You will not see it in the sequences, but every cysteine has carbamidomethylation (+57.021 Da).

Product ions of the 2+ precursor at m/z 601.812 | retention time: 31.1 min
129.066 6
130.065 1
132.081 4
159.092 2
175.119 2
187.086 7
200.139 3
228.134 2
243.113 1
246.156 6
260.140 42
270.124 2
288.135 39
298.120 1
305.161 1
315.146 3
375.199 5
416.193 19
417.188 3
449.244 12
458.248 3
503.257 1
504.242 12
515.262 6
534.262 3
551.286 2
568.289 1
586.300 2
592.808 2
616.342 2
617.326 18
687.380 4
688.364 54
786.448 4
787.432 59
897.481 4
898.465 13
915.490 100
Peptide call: TWQVALQ(deam)EAR (very high)
PTMs: deamidation on Q7
Monoisotopic mass: 1201.6091 Da
Share of listed intensity explained: 91%
Cleavages seen: 9 of 9
Protein match: Aspartyl/asparaginyl beta-hydroxylase (FEAC_21390, A0A0D8FS92)
Position in protein: 4-13
Precursor neutral mass: 1201.609 Da
Order not fixed by the main ion series: none
Fragment ions:
159.092	imm(W)
175.119	y(1)
200.139	QV-CO internal
228.134	QV internal
246.156	y(2)
260.140	a(2)
270.124	b(2)-H2O
288.135	b(2)
315.146	WQ internal
375.199	y(3)
416.193	b(3)
449.244	y(8)-H2O²⁺
458.248	y(8)²⁺
504.242	y(4)
515.262	b(4)
551.286	y(9)²⁺
568.289	b(5)-H2O
586.300	b(5)
592.808	p-H2O²⁺
617.326	y(5)
688.364	y(6)
787.432	y(7)
897.481	y(8)-H2O
898.465	y(8)-NH3
915.490	y(8)

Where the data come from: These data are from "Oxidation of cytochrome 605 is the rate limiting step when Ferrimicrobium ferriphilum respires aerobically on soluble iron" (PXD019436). The specimen is from Ferrimicrobium acidiphilum DSM 19497. Sample conditions: strain: DSM 19497; material: cells. Peptides were produced with trypsin as the protease. Spectra were acquired by HCD fragmentation; the instrument was Orbitrap Fusion.